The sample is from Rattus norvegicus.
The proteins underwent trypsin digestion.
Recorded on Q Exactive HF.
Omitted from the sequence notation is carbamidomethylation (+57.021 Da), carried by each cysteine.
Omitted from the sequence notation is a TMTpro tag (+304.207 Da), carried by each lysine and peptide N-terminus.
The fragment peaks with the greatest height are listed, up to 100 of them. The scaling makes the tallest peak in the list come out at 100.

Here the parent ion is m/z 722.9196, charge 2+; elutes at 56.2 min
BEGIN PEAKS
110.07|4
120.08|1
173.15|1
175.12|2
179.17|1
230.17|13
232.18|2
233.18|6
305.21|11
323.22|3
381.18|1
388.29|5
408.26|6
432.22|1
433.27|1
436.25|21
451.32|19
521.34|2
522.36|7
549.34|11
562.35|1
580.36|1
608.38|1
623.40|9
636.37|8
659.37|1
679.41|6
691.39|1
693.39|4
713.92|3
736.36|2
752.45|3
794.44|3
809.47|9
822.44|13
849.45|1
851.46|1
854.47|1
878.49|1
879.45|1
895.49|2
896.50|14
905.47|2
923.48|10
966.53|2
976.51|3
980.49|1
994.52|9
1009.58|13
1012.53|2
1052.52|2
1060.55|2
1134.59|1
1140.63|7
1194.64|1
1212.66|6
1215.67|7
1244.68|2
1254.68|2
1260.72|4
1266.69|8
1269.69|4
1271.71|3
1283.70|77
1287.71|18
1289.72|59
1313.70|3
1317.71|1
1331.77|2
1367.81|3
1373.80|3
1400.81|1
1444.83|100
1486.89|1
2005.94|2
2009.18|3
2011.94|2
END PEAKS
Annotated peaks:
ion	m/z
precursor	1444.83
b1	436.25
y1	451.32
y6	896.50
b5	822.44
y7	1009.58
b2	549.34
whole tag	305.21
b6	923.48
y5	809.47
y3	623.40
b7	994.52
b3	636.37
y2	522.36
a1	408.26
b4	693.39
a5	794.44
y4	752.45
b7-H2O	976.51
precursor-H2O 2+	713.92
a2	521.34
b6-H2O	905.47
a6	895.49
a7	966.53
y6-H2O	878.49
a3	608.38
Possible peptides:
1) MLSGETAK, probability 99%
Mods: only the fixed ones | Chemical formula: C50[13C]14H111N11[15N]4O19S | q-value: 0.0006 | Termini: one end was not made by the enzyme